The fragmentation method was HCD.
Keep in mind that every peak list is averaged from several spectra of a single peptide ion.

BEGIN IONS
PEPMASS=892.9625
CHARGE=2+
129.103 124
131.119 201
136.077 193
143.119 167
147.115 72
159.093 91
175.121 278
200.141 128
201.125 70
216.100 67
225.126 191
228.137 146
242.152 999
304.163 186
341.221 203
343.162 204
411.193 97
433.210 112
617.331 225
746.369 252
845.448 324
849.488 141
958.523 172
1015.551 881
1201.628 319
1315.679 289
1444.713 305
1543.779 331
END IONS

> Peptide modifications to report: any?
No reportable modification.

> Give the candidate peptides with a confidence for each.
IQVENWGLVEALEER - secure

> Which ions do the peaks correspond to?
242.152 b2+ | 1015.551 y9+ | 1543.779 y13+ | 845.448 y7+ | 1201.628 y10+ | 1444.713 y12+ | 1315.679 y11+ | 175.121 y1+ | 746.369 y6+ | 617.331 y5+ | 343.162 internal VEN | 341.221 b3+ | 225.126 b2-NH3+ | 304.163 y2+ | 958.523 y8+ | 228.137 internal QV | 200.141 internal QV-CO | 433.210 y3+ | 159.093 Imm-W

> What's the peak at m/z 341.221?
The signal at m/z 341.221 is annotated b3+: the first 3 residues (IQV), charge 1+.

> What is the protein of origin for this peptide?
DNA-binding transcriptional dual regulator NagC (nagC, P0AF20), residues 171 to 185.

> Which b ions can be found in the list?
b2 and b3.

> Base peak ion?
m/z 242.152 is labelled b2+, which refers to the first 2 residues (IQ), charge 1+.